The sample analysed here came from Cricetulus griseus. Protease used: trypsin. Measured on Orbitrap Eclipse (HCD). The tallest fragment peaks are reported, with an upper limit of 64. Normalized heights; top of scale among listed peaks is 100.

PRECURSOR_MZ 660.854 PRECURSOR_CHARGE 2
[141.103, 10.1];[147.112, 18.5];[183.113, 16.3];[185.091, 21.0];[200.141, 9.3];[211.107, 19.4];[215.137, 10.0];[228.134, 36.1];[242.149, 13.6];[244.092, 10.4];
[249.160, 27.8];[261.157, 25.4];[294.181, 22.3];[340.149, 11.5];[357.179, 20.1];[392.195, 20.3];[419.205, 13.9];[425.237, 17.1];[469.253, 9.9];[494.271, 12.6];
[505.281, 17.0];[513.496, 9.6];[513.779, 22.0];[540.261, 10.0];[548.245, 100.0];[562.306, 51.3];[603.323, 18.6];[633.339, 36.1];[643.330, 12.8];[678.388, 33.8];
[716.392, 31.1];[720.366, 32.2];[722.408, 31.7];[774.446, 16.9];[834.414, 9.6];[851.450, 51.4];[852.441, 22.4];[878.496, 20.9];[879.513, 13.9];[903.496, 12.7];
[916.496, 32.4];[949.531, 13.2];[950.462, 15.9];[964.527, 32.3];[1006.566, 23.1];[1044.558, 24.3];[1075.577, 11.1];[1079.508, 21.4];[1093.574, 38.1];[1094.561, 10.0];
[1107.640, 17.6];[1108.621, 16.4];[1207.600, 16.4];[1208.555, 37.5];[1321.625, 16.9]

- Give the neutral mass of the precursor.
  The expression (m/z − 1.00728) × 2 evaluates to 1319.693 Da.

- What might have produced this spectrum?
  LNELESDLIFK
Estimated confidence: 99%
Other candidates: n/a

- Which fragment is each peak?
  147.112 y1, 200.141 a2, 211.107 b2-NH3, 228.134 b2, 294.181 y2, 340.149 b3-NH3, 357.179 b3, 722.408 y6, 834.414 y7-NH3, 851.450 y7, 964.527 y8, 1075.577 y9-H2O, 1093.574 y9
Another precursor seems to contribute: FRSDTITEEELVGLMNK (3+, m/z 661.33): 261.157 y2, 392.195 y3, 505.281 y4, 720.366 b6, 903.496 y8, 950.462 b8, 1321.625 b11